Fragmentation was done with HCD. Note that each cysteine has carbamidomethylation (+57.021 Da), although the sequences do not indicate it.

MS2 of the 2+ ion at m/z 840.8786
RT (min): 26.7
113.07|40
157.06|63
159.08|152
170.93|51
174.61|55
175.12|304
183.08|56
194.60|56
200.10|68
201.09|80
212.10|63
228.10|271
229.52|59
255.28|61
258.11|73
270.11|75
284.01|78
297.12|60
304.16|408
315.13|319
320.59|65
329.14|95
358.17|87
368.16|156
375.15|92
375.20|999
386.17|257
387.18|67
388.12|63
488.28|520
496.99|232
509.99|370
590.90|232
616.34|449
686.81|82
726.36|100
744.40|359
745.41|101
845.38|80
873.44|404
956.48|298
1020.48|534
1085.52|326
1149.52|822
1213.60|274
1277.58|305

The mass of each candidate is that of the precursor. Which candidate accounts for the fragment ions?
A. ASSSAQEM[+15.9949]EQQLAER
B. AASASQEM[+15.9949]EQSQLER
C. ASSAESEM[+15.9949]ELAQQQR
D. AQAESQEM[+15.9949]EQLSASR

Answer: A (ASSSAQEM[+15.9949]EQQLAER).

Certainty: 99%
Ion assignments: 375.20 y3; 1149.52 y9; 1020.48 y8; 488.28 y4; 616.34 y5; 304.16 y2; 873.44 y7; 744.40 y6; 1085.52 y9-CH4SO; 315.13 b4-H2O; 1277.58 y10; 175.12 y1; 956.48 y8-CH4SO; 228.10 b3-H2O; 386.17 b5-H2O; 159.08 b2; 329.14 internal-AQE; 358.17 y3-NH3; 201.09 internal-AE; 258.11 internal-QE; 200.10 internal-AQ; 183.08 internal-AE-H2O